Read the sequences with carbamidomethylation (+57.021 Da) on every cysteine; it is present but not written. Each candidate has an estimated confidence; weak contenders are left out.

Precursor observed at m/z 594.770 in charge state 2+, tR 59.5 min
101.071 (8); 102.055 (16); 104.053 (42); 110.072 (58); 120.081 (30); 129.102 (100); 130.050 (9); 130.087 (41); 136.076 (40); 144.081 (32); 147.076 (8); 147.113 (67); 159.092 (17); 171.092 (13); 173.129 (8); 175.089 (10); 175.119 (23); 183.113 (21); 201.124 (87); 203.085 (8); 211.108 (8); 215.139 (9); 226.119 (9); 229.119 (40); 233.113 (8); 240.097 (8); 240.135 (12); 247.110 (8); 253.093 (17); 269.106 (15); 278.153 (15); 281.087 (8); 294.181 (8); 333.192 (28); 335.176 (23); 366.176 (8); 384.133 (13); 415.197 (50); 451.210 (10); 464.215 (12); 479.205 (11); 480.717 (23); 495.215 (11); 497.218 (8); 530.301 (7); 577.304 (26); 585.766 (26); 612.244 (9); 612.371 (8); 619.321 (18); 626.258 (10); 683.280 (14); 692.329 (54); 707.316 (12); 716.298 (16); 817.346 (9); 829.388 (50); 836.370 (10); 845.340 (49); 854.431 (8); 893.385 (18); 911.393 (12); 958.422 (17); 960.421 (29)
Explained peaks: 129.102 (y1-H2O), 201.124 (a2), 147.113 (y1), 110.072 (H immonium), 692.329 (y6), 829.388 (y7), 415.197 (y7^2+), 104.053 (M immonium), 130.087 (y1-NH3), 229.119 (b2), 960.421 (y8), 577.304 (y5), 585.766 (precursor-H2O^2+), 335.176 (y3), 480.717 (y8^2+), 893.385 (b8-H2O), 253.093 (int. HD), 102.055 (a1), 269.106 (int. MH), 278.153 (y2), 384.133 (int. MHD), 707.316 (b6-H2O), 464.215 (y4), 911.393 (b8), 479.205 (b4-H2O), 836.370 (b7-H2O), 612.244 (b5), 211.108 (b2-H2O), 497.218 (b4), 366.176 (int. HDL)
ID: EVMHDLEGMK [99%]
Mods: none; Molecular formula: C49H81N13O17S2; Calculated monoisotopic mass: 1187.5315 Da; Cleavages seen: 8 of 9; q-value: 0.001; Source protein: Uncharacterized protein (DPMN_148574, A0A9D4FC52); Observed mass: 1187.525 Da; Residues the ladder does not order: E1-V2

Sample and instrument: Organism(s): Dreissena rostriformis bugensis. Experimental condition: material: digestive gland. Cleaved with trypsin. Recorded on Q Exactive HF-X.